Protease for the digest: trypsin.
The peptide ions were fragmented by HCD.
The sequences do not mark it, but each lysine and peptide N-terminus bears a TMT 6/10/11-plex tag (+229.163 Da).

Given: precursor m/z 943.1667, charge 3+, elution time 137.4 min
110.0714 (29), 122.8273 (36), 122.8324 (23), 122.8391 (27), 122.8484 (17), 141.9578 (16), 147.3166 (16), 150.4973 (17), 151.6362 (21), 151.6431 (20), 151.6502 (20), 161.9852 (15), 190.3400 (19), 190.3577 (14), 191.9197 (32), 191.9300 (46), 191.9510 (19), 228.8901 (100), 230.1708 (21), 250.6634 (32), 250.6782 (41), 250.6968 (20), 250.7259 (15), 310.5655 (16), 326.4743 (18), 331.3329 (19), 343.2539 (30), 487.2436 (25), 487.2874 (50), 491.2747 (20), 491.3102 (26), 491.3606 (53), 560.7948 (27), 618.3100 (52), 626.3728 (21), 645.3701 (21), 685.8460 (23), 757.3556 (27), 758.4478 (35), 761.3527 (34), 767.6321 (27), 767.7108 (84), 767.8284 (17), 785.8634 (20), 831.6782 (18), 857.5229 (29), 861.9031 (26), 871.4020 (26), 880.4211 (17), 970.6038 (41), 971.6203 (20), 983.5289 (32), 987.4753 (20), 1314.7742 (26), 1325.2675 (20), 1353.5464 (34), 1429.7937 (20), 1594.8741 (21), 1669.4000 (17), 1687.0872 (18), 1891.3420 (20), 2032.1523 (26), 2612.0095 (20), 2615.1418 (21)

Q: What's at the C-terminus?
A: Arginine (R).

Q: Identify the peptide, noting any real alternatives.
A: LPADVEEHDYDGSTVIVLVGNVTR - 0.99

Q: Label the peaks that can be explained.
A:
- 645.3701: y(6)
- 758.4478: y(7)
- 857.5229: y(8)
- 970.6038: y(9)
- 1314.7742: y(13)
- 1429.7937: y(14)
- 343.2539: b(1)
- 626.3728: b(4)
- 983.5289: b(7)
- 560.7948: b(8)(2+)
- 618.3100: b(9)(2+)
- 757.3556: b(11)(2+)
- 785.8634: b(12)(2+)
- 110.0714: Imm-H
- 230.1708: whole tag

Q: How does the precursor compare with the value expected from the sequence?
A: +6.4 ppm, based on a calculated m/z of 943.1607.

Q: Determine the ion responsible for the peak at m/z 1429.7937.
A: It is y(14) at m/z 1429.7937: the last 14 residues (DGSTVIVLVGNVTR), charge 1+.

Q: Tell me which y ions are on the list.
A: y6, y7, y8, y9, y13 and y14.

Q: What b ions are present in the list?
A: b1, b4, b7, b8, b9, b11 and b12.